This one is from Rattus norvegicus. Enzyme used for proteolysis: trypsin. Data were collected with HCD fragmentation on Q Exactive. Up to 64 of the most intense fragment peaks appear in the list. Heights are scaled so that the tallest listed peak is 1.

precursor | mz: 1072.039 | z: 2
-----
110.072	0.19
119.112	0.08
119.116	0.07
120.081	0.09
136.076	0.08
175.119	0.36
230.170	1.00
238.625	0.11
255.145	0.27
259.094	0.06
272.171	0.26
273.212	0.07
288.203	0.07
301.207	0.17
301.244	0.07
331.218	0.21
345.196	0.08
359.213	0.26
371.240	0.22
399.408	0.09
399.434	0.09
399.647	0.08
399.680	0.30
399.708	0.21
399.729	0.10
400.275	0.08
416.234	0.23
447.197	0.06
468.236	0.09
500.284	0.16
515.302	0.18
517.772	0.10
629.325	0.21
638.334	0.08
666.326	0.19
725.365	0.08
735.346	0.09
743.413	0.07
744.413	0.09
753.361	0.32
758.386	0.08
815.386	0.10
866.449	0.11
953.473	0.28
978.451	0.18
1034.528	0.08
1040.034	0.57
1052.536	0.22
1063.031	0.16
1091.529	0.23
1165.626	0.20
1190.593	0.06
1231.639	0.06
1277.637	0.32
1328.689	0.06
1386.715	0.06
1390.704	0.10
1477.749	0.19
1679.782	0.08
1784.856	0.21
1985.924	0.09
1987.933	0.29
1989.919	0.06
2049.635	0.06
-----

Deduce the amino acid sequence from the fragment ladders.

At charge 2+, a precursor m/z of 1072.039 gives a neutral mass of 2142.063 Da.

Beginning at water plus a proton (19.018), read the y ions from the C-terminus:
y1 175.119: +156.101 = R
y2 272.171: +97.052 = P
y3 371.240: +99.069 = V
y4 500.284: +129.044 = E
y5 629.325: +129.041 = E
y 815.386: +186.061 = a gap (could be W, or A + D, or E + G, in either order)
y 978.451: +163.065 = Y
y 1091.529: +113.078 = L/I
y 1190.593: +99.064 = V
y 1277.637: +87.044 = S
y 1390.704: +113.067 = L/I
y 1477.749: +87.045 = S
y 1784.856: +307.107 = a gap (could be C(+57.02) + F, in either order)
Last y ion to whole peptide (MH+): 358.21 = E with the terminal +229.16

b series | from N-terminus | start H+ (1.007):
b1 359.213: +358.206 = E with the terminal +229.16
b2 416.234: +57.021 = G
b4 666.326: +250.092 = a gap (could be S + Y, in either order)
b5 753.361: +87.035 = S
b6 866.449: +113.088 = L/I
b7 953.473: +87.024 = S
b8 1052.536: +99.063 = V
b9 1165.626: +113.090 = L/I
b10 1328.689: +163.063 = Y

Sequence with mass gaps: [TMT6plex]-EG[250.092 Da]SLSVLY[186.061 Da]EEVPR. Leu and Ile weigh the same, so both are written L.

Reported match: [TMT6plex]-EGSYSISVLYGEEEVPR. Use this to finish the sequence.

- SY: calculated 250.095, observed 250.092
- GE: calculated 186.064, observed 186.061
Whole peptide: calculated 2142.068 Da, measured 2142.063.

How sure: 0.99
Marked peaks: {"175.119": "y1", "272.171": "y2", "371.240": "y3", "500.284": "y4", "629.325": "y5", "815.386": "y7", "978.451": "y8", "1091.529": "y9", "1190.593": "y10", "1277.637": "y11", "1390.704": "y12", "1477.749": "y13", "1784.856": "y16", "359.213": "b1", "416.234": "b2", "666.326": "b4", "753.361": "b5", "866.449": "b6", "953.473": "b7", "1052.536": "b8", "1165.626": "b9", "1328.689": "b10", "255.145": "y2-NH3", "735.346": "b5-H2O", "1034.528": "b8-H2O", "331.218": "a1", "638.334": "a4", "725.365": "a5", "1063.031": "p-H2O 2+", "259.094": "int EE", "136.076": "imm(Y)", "230.170": "tag ion"}